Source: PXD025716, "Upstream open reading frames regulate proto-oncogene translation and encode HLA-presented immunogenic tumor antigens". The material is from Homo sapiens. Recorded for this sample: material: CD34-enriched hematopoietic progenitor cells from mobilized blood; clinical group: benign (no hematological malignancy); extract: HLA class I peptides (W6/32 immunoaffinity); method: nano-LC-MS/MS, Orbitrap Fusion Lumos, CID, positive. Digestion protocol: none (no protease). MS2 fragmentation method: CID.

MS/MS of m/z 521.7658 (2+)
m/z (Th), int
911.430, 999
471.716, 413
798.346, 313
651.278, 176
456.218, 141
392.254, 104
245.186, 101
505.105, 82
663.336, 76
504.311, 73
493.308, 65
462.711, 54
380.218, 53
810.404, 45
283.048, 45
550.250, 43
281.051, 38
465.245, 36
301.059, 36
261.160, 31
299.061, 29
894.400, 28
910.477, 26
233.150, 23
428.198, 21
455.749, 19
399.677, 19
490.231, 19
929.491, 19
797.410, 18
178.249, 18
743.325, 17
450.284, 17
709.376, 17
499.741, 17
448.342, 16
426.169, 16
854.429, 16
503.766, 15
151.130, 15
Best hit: YPENFFLL
Estimated confidence: 90%
Lower-ranked matches: none
Mods: none
Elemental formula: C53H71N9O13
Theoretical neutral mass: 1041.5171 Da
Error: -0.1 ppm
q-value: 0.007
Peak identities: 245.186 [y2] | 261.160 [int. FL] | 392.254 [y3] | 651.278 [b5] | 798.346 [b6] | 894.400 [b7-NH3] | 911.430 [b7]